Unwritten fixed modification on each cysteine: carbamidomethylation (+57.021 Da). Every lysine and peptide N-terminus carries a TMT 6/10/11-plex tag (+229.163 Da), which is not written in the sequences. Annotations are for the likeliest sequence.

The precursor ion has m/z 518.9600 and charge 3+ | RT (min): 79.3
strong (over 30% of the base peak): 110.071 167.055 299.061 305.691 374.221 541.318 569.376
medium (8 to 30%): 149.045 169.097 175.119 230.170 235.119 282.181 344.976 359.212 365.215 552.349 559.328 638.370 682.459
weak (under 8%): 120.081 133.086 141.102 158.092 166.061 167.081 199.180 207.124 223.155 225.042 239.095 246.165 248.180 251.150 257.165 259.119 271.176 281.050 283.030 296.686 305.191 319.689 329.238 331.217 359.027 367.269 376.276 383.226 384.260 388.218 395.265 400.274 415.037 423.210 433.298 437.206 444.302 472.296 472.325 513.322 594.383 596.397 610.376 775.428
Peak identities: y1 +R 175.119; y4 +ALI 472.325; y5 +P 569.376; y6 +L 682.459; b1 +E 359.212; b2 +L 472.296; b5(2+) +S(ph)PH 437.206; y1-NH3 158.092; y2-NH3 271.176; y3-NH3 384.260; y5-NH3 552.349; b3-H3PO4 541.318; b4-H3PO4 638.370; b5-H3PO4 775.428; b5-H3PO4(2+) 388.218; a1 331.217; a2 444.302; internal LPA 282.181; internal LPAL 395.265; imm(H) 110.071; intact tag 230.170
Peptide candidates:
#1 ELS(ph)PHLPALIR 0.99
PTMs: phosphorylation on S3; Formula: C65[13C]4H117N17[15N]O20P; Calculated monoisotopic mass: 1553.8534 Da; Protein's organism: Homo sapiens; Order not fixed by the main ion series: S3-H5, A8-I10

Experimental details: Species: Homo sapiens. Protease: trypsin. MS used: Q Exactive.